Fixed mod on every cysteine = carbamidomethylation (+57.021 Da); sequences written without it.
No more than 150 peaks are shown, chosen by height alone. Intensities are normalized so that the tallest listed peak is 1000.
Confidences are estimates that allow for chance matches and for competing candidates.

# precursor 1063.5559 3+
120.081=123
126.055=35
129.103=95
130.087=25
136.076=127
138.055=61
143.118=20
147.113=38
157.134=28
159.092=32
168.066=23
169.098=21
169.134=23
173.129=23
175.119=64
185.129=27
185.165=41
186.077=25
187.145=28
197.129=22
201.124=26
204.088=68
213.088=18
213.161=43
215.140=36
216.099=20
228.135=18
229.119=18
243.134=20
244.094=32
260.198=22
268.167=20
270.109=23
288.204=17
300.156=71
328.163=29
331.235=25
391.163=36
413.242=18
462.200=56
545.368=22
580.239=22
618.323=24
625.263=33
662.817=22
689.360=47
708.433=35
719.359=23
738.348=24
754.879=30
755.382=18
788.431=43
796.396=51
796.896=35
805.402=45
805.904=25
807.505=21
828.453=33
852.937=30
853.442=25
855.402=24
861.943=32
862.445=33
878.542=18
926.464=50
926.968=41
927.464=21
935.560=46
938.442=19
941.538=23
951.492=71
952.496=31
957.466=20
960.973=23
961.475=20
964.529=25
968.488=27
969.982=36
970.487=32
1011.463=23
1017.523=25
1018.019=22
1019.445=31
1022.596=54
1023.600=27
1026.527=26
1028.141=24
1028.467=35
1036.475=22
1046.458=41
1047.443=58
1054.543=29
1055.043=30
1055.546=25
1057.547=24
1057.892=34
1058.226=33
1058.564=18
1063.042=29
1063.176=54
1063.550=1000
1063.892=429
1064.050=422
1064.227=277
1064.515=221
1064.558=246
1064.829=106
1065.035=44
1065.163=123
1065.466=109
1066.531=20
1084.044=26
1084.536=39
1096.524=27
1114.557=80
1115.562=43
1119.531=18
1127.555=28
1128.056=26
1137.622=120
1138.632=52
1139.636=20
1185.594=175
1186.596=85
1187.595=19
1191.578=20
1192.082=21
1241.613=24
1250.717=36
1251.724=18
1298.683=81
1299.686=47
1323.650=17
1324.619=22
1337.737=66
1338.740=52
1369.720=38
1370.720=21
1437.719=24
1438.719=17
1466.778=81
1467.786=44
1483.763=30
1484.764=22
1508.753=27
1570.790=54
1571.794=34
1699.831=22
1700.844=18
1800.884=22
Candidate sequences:
* LADLMEQHKEELATIESIDSGAVYTLALK (0.99)
PTMs: none | Formula: C140H230N34O48S | Mass error: +4.3 ppm | Matched intensity: 52% | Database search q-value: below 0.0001 | Protein match: 10-formyltetrahydrofolate dehydrogenase (A0A8R2M4A7) | Taxon: Bombyx mori | Residues whose order the peaks leave open: L1-A2, M5-H8, T25-L26
Labelled peaks: 1063.550 (precursor 3+); 1063.892 (precursor 3+ iso1); 1064.227 (precursor 3+ iso2); 1064.558 (precursor 3+ iso3); 136.076 (imm Y); 1137.622 (y(11)); 129.103 (y(1)-H2O); 1466.778 (y(14)); 300.156 (b(3)); 1337.737 (y(13)); 1022.596 (y(10)); 1138.632 (y(11) iso1); 1338.740 (y(13) iso1); 796.396 (b(14)-H2O 2+); 926.464 (b(16) 2+); 935.560 (y(9)); 805.402 (b(14) 2+); 1467.786 (y(14) iso1); 926.968 (b(16) 2+ iso1); 1084.536 (b(19) 2+ iso1); 147.113 (y(1)); 1250.717 (y(12)); 969.982 (b(17) 2+); 796.896 (b(14)-H2O 2+ iso1); 708.433 (y(6)); 862.445 (b(15) 2+ iso1); 861.943 (b(15) 2+); 970.487 (b(17) 2+ iso1); 852.937 (b(15)-H2O 2+); 754.879 (b(13) 2+); 1127.555 (b(20) 2+); 157.134 (a(2)); 1023.600 (y(10) iso1); 185.129 (b(2)); 1508.753 (b(13)); 1084.044 (b(19) 2+); 1026.527 (b(18) 2+); 1128.056 (b(20) 2+ iso1); 853.442 (b(15)-H2O 2+ iso1); 331.235 (y(3)); 1017.523 (b(18)-H2O 2+); 130.087 (y(1)-NH3); 805.904 (b(14) 2+ iso1); 1057.547 (precursor-H2O 3+); 1437.719 (b(12)); 960.973 (b(17)-H2O 2+); 719.359 (b(12) 2+); 662.817 (b(11) 2+); 1018.019 (b(18)-H2O 2+ iso1); 545.368 (y(5)); 260.198 (y(2)); 1324.619 (b(11)); 927.464 (b(16) 2+ iso2); 1192.082 (b(22) 2+ iso1); 807.505 (y(7)); 1191.578 (b(22) 2+); 1066.531 (b(9)); 961.475 (b(17)-H2O 2+ iso1); 216.099 (SGA internal); 1139.636 (y(11) iso2); 938.442 (b(8)); 1251.724 (y(12) iso1); 228.135 (GAV internal); 413.242 (b(4)); 755.382 (b(13) 2+ iso1); 878.542 (y(8)); 1438.719 (b(12) iso1)

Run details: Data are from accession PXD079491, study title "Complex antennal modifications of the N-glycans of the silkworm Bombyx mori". The sample was obtained from Bombyx mori. The study characterises the N-glycome and N-glycoproteome of the silkworm Bombyx mori larvae and pupae, including virus-susceptible and virus-resistant strains, and finds glucuronylated and phosphorylcholine-modified glycans. The deposited run is a HILIC-enriched tryptic glycopeptide sample used to identify which proteins carry these glycans. Conditions of this sample: extract: HILIC glycopeptide enrichment, trypsin in-solution digest. Protein digestion was performed with trypsin. The fragmentation method was HCD, and the measurements were made on Q Exactive HF.